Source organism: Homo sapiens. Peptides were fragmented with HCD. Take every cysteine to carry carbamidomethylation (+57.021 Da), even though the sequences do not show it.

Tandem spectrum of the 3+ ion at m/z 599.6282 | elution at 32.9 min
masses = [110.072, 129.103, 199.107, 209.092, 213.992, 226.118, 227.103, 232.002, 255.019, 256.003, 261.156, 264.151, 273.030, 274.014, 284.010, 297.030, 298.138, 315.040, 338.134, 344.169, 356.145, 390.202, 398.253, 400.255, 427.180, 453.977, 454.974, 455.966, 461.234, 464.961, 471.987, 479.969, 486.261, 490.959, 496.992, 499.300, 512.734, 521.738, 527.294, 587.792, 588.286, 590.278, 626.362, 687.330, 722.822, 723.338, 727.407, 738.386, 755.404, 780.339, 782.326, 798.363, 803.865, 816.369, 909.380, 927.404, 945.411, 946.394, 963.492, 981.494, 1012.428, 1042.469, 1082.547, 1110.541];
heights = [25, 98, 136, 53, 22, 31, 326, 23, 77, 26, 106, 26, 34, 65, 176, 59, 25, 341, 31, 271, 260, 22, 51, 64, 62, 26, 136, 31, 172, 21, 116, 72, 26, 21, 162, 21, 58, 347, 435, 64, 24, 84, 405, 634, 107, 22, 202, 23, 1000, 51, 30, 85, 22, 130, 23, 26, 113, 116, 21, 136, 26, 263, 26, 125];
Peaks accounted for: 261.156 = y2 +NK, 390.202 = y3 +E, 461.234 = y4 +A, 590.278 = y5 +E, 687.330 = y6 +P, 344.169 = y6(2+), 816.369 = y7 +E, 945.411 = y8 +E, 1042.469 = y9 +P, 521.738 = y9(2+), 398.253 = b3 +RQL, 527.294 = b4 +E, 264.151 = b4(2+), 626.362 = b5 +V, 755.404 = b6 +E, 981.494 = b8 +PE, 1110.541 = b9 +E, 129.103 = y1-18, 798.363 = y7-18, 927.404 = y8-18, 512.734 = y9-18(2+), 963.492 = b8-18, 499.300 = a4, 727.407 = a6, 1082.547 = a9, 199.107 = EP-28 internal, 209.092 = EP-18 internal, 227.103 = EP internal, 298.138 = PEA internal, 338.134 = EPE-18 internal, 356.145 = EPE internal, 427.180 = EPEA internal
Suggested sequence: RQLEVEPEEPEAENK (prob. 99%)
Mods: none
Chemical formula: C75H121N21O30
Theoretical neutral mass: 1795.8588 Da
Protein match: Lon protease homolog, mitochondrial (LONP1, P36776)
Location: 218-232
Order not shown by the fragments: R1-L3, N14-K15